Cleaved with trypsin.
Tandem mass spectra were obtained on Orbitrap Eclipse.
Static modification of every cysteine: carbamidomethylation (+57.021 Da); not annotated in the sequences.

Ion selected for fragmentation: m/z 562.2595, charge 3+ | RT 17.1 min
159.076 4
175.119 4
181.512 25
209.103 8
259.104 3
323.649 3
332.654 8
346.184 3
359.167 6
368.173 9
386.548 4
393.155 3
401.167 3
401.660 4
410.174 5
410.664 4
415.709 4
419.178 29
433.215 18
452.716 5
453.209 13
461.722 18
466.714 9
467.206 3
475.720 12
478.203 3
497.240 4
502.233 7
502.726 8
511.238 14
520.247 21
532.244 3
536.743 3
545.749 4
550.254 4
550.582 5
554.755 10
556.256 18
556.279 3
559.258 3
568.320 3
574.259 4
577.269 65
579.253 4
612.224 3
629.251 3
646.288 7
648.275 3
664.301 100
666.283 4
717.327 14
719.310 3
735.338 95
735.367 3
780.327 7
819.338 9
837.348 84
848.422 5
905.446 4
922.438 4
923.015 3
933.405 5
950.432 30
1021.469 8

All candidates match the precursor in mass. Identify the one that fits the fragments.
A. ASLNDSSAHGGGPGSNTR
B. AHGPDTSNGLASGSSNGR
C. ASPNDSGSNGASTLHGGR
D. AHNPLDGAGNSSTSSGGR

Answer B: AHGPDTSNGLASGSSNGR. A count of matched b and y ions gives 3 for A, 23 for B, 3 for C and 2 for D.

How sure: 99%
Identified fragments: 159.076 int. AS, 175.119 y(1), 209.103 b(2), 259.104 int. SNG, 323.649 y(7)-H2O(2+), 332.654 y(7)(2+), 346.184 y(3), 359.167 y(8)-H2O(2+), 368.173 y(8)(2+), 401.167 int. PDTS, 410.174 b(9)-H2O(2+), 410.664 b(9)-NH3(2+), 415.709 y(9)-H2O(2+), 419.178 b(9)(2+), 433.215 y(4), 466.714 b(10)-H2O(2+), 467.206 b(10)-NH3(2+), 475.720 b(10)(2+), 478.203 b(5), 502.233 y(5)-H2O, 502.726 b(11)-NH3(2+), 511.238 b(11)(2+), 520.247 y(5), 545.749 b(12)-H2O(2+), 554.755 b(12)(2+), 556.256 prec-H2O(3+), 559.258 y(6)-H2O, 574.259 b(13)-H2O(2+), 577.269 y(6), 579.253 b(6), 646.288 y(7)-H2O, 648.275 b(7)-H2O, 664.301 y(7), 666.283 b(7), 717.327 y(8)-H2O, 735.338 y(8), 780.327 b(8), 819.338 b(9)-H2O, 837.348 b(9), 848.422 y(9), 905.446 y(10), 922.438 a(10), 933.405 b(10)-NH3, 950.432 b(10), 1021.469 b(11)